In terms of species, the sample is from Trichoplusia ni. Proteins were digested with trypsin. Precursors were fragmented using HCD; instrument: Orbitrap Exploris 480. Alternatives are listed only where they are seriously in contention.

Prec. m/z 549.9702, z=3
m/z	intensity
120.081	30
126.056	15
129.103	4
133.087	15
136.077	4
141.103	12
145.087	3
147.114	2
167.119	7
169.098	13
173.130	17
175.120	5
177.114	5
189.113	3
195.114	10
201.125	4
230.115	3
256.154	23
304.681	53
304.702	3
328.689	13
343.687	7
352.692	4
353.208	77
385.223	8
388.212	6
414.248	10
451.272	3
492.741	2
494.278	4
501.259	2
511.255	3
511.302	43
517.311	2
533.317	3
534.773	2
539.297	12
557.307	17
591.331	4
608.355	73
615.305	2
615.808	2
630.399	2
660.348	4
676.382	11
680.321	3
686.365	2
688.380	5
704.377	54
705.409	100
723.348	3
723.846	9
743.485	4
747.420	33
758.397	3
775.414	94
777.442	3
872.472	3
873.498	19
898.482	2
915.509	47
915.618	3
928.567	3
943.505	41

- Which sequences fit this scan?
  1. RLDATFAPAPPPPAAR (0.99)

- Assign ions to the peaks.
  imm F 120.08, AP-CO internal 141.10, PP-CO internal 167.12, AP internal 169.10, y1 175.12, PP internal 195.11, y5²⁺ 256.15, y6²⁺ 304.68, b6-H2O²⁺ 343.69, b6²⁺ 352.69, y7²⁺ 353.21, b3 385.22, b7²⁺ 388.21, y4 414.25, y5-NH3 494.28, y5 511.30, b5-H2O 539.30, b5 557.31, y6-NH3 591.33, y6 608.36, a6 676.38, b6-H2O 686.37, y7-NH3 688.38, b6 704.38, y7 705.41, a7 747.42, b7 775.41, b8 872.47, y9 873.50, a9 915.51, b9 943.51

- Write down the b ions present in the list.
  b3, b5, b6, b7, b8 and b9.

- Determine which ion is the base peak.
  The m/z 705.409 peak is y7, meaning the last 7 residues (PPPPAAR), charge 1+.

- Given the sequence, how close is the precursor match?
  The calculated value is m/z 549.9704, and the resulting error is -0.3 ppm.